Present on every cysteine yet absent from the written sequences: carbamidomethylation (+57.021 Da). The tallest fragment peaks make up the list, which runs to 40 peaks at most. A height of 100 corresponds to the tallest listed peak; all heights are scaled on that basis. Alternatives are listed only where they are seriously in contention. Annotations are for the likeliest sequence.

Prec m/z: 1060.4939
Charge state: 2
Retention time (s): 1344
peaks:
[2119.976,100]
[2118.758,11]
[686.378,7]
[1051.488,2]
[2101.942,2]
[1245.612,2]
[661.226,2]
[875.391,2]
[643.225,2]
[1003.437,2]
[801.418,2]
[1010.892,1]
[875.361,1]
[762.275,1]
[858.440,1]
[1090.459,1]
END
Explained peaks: 686.378 (y7), 801.418 (y8), 858.440 (y9), 1245.612 (y13), 762.275 (b9), 875.361 (b10), 1003.437 (b11), 1090.459 (b12), 643.225 (b8-H2O), 1051.488 (precursor-H2O++), 2119.976 (precursor)
Suggested sequence: GGGN[Deamidated]SDTATIQSTAGDPGLNSAK - 0.75; alternatively another sequence or form - 0.25
Observed mass: 2118.973 Da

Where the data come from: Sampled organism(s): Caulobacter vibrioides NA1000. Recorded for this sample: strain: NA1000; medium: PYE. Proteins were digested with trypsin. Which instrument? timsTOF Pro.